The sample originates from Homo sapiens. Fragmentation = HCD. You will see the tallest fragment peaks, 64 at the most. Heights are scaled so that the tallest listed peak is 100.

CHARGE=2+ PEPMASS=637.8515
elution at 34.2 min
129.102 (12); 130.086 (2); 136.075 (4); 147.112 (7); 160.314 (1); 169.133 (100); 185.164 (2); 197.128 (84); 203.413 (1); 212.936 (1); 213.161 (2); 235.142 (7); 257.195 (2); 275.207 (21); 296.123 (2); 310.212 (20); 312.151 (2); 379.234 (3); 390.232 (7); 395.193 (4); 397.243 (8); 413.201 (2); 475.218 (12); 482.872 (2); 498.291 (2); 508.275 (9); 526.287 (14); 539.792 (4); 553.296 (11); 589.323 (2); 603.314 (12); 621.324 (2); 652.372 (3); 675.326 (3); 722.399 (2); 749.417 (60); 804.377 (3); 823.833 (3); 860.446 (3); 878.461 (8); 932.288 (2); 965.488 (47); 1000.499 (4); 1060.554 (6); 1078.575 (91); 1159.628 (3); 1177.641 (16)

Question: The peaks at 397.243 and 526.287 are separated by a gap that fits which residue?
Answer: The spacing comes out at 129.044. That corresponds to glutamate (E), residue mass 129.043.

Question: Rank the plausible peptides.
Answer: {"PVLSEPVYDKK": "very strong"}

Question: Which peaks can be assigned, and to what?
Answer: 147.11 y(1) | 275.21 y(2) | 390.23 y(3) | 553.30 y(4) | 652.37 y(5) | 749.42 y(6) | 878.46 y(7) | 965.49 y(8) | 1078.58 y(9) | 539.79 y(9)^2+ | 1177.64 y(10) | 589.32 y(10)^2+ | 197.13 b(2) | 310.21 b(3) | 397.24 b(4) | 526.29 b(5) | 722.40 b(7) | 1000.50 b(9) | 129.10 y(1)-H2O | 130.09 y(1)-NH3 | 257.20 y(2)-H2O | 860.45 y(7)-H2O | 1060.55 y(9)-H2O | 1159.63 y(10)-H2O | 379.23 b(4)-H2O | 508.28 b(5)-H2O | 169.13 a(2) | 498.29 a(5) | 185.16 int VL-CO | 213.16 int VL | 413.20 int SEPV | 475.22 int PVYD | 603.31 int PVYDK | 136.08 Imm-Y

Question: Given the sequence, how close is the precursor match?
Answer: Against the calculated m/z of 637.8532, the error is -2.6 ppm.